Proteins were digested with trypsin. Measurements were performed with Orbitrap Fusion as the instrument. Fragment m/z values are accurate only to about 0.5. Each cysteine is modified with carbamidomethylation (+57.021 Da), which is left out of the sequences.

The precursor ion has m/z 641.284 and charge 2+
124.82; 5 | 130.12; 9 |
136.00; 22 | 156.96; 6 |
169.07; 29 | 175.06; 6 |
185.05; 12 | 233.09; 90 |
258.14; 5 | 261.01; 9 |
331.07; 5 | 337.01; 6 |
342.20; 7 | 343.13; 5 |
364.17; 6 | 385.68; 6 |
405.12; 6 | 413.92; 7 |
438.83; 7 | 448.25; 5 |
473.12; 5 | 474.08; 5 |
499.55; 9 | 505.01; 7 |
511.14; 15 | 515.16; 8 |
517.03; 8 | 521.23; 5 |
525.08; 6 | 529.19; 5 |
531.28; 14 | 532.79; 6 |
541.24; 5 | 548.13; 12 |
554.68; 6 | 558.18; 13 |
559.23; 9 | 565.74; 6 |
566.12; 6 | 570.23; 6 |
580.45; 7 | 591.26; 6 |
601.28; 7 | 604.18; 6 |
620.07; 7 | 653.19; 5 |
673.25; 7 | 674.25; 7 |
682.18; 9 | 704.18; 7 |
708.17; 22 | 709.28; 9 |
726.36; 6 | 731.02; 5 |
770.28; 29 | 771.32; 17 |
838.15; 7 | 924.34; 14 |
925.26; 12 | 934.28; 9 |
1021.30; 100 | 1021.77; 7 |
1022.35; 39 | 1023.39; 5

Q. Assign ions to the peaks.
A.
y1 +R 175.06
y4 +PFE 548.13
y5 +C 708.17
y7 +SE 924.34
y8 +P 1021.30
y8++ 511.14
b2 +M[Oxidation]I 261.01
y1-H2O 156.96
a2 233.09
y5 M+1 709.28

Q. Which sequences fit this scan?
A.
1. M[Oxidation]IPSECPFER | near certain

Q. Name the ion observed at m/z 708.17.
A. For m/z 708.17, the assignment is y5: the last 5 residues (CPFER), charge 1+.